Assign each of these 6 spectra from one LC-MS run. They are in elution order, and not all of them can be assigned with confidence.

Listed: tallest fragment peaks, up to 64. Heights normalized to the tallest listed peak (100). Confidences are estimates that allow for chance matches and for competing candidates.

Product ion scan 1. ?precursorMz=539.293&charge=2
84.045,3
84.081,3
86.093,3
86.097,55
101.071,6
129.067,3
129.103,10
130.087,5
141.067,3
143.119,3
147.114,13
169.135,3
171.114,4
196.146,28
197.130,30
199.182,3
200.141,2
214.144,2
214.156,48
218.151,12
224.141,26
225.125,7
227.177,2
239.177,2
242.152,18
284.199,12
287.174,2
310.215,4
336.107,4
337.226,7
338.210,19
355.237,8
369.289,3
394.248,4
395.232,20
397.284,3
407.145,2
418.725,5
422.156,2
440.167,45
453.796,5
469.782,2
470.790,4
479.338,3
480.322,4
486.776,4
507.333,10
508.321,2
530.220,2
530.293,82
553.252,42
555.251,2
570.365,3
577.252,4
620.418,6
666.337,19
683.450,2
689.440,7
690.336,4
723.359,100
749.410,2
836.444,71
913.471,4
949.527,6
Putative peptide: QLLGLIC(cys)AK
P(correct): 0.90
Runners-up: none found
Assigned peaks:
84.05	Imm-Q-17
84.08	Imm-K-17
86.10	Imm-L/I
101.07	a1
129.10	y1-18
130.09	y1-17
143.12	int(LG-28)
147.11	y1
171.11	int(LG)
199.18	int(LL-28)
200.14	y2-18
214.16	a2
218.15	y2
224.14	b2-18
225.13	b2-17
227.18	int(LL)
242.15	b2
284.20	int(LLG)
336.11	int(IC(cys))
337.23	b3-18
338.21	b3-17
355.24	b3
394.25	b4-18
395.23	b4-17
397.28	int(LLGL)
407.15	int(IC(cys)A)
418.73	y7^2
422.16	y3-18
440.17	y3
507.33	b5-18
508.32	b5-17
530.29	p-18^2
553.25	y4
620.42	b6-18
666.34	y5
723.36	y6
836.44	y7
913.47	b8-18
949.53	y8

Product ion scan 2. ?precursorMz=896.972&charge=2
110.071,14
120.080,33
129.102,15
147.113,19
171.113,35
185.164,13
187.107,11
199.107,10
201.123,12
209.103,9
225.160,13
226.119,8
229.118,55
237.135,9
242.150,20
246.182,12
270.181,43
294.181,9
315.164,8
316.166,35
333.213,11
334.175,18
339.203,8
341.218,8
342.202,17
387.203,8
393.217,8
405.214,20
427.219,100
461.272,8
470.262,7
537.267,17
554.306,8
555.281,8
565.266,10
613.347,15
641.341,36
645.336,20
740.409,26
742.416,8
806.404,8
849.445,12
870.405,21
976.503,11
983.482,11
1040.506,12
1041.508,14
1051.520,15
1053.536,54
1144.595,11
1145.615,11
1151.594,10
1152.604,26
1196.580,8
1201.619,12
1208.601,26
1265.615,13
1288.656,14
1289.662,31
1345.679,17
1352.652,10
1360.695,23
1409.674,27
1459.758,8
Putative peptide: VSFVAHVGFLGW(diox)QSVK
P(correct): 0.85
Runners-up: other (prob. 0.15)
Assigned peaks:
110.07	Imm-H
120.08	Imm-F
129.10	y1-18
147.11	y1
187.11	b2
246.18	y2
315.16	int(QSV)
316.17	b3-18
333.21	y3
334.18	b3
405.21	int(SFVA)
461.27	y4
613.35	a6
641.34	b6
645.34	y11^2
740.41	b7
849.45	y7
1053.54	y9
1152.60	y10
1289.66	y11
1360.70	y12
1459.76	y13

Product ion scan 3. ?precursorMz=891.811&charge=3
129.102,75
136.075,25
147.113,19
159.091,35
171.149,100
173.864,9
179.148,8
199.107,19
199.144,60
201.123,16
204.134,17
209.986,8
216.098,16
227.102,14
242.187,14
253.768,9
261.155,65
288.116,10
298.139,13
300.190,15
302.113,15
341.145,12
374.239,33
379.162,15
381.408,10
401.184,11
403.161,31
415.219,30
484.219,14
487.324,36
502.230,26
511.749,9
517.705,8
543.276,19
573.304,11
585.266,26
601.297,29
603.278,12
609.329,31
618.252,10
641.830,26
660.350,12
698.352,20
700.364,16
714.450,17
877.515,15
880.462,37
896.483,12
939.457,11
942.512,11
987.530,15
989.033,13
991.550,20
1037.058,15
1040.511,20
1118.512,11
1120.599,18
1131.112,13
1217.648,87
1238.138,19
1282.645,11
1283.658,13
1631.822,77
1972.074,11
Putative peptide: VVTDWVTIKPN(deam)TTPENYNILIGGK
P(correct): 0.95
Runners-up: none found
Assigned peaks:
129.10	y1-18
136.08	Imm-Y
147.11	y1
159.09	Imm-W
171.15	a2
199.11	int(TP)
199.14	b2
201.12	int(VT)
204.13	y2
227.10	int(PE)
242.19	int(IK)
261.16	y3
300.19	b3
302.11	int(DW)
341.15	int(PEN)
374.24	y4
401.18	int(DWV)
403.16	int(TDW)
415.22	b4
487.32	y5
502.23	int(VTDW)
573.30	a5
601.30	b5
609.33	y11^2
618.25	int(PENYN)
700.36	b6
714.45	y7
877.52	y8
880.46	y16^2
896.48	b8-18
987.53	y18^2
991.55	y9
1037.06	y19^2
1120.60	y10
1217.65	y11
1238.14	y22^2
1631.82	y15

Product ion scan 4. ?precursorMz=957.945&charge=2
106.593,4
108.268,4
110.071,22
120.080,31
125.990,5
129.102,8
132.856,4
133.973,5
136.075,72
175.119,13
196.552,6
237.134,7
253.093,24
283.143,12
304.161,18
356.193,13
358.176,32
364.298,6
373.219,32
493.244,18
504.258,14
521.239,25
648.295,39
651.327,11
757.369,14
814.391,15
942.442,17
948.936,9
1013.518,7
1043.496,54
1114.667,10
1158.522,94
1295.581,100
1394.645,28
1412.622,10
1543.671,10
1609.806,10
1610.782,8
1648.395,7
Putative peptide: (pyro)-EVFYVHDTQYFMPTR
P(correct): 0.75
Runners-up: other (prob. 0.25)
Assigned peaks:
110.07	Imm-H
120.08	Imm-F
136.08	Imm-Y
175.12	y1
237.13	int(VH)
253.09	int(HD)
356.19	y3-17
358.18	b3
373.22	y3
493.24	a4
504.26	y4
521.24	b4
648.30	y10^2
651.33	y5
757.37	b6
814.39	y6
942.44	y7
948.94	p-18^2
1043.50	y8
1158.52	y9
1295.58	y10
1394.65	y11

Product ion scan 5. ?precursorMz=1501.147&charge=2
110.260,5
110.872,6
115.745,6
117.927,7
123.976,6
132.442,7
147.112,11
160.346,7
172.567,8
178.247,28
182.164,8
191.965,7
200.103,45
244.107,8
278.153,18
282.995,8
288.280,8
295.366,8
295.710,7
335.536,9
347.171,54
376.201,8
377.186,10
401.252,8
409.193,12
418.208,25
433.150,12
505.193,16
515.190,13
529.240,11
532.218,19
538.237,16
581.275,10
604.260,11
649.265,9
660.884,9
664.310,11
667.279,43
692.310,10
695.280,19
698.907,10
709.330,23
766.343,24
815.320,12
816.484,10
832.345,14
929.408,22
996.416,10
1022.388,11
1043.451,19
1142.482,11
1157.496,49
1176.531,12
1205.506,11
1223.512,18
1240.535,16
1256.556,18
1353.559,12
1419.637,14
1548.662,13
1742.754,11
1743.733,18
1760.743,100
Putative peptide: AQFAQYGM(ox)NNVPDEYVNNYVEEMMK as its M+1 isotope
P(correct): 0.99
Runners-up: none found
Assigned peaks:
147.11	y1
200.10	b2
278.15	y2
347.17	b3
409.19	y3
418.21	b4
433.15	int(GM(ox)NN)
505.19	int(PDEY)
529.24	b5-17
538.24	y4
604.26	int(PDEYV)
649.27	y5-18
667.28	y5
692.31	b6-17
709.33	b6
766.34	b7
832.35	y13^2
929.41	y7
1043.45	y8
1157.50	y9
1223.51	b11-17
1240.54	b11
1256.56	y10
1419.64	y11
1548.66	y12
1742.75	y14-18
1743.73	y14-17
1760.74	y14

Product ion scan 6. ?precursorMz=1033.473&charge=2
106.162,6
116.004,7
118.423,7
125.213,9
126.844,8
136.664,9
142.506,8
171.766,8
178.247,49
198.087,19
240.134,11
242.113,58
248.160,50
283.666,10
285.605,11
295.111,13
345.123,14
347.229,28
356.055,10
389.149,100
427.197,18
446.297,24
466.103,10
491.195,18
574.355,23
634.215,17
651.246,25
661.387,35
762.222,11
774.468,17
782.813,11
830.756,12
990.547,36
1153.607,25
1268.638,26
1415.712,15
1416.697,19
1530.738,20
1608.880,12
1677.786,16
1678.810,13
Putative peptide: (+26)-TNM(ox)FDFDYSELSGAVVTK
P(correct): 0.80
Runners-up: other (prob. 0.20)
Assigned peaks:
242.11	b2
248.16	y2
295.11	int(M(ox)F)
347.23	y3
389.15	b3
446.30	y4
574.36	y6
634.22	b5-17
651.25	b5
661.39	y7
774.47	y8
990.55	y10
1153.61	y11
1268.64	y12
1415.71	y13
1530.74	y14
1677.79	y15

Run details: The biological material was derived from Prevotella intermedia ATCC 25611 = DSM 20706. Recorded for this sample: strain: ATCC 25611. Proteins were cut into peptides with trypsin. Instrument of acquisition: Orbitrap Fusion Lumos.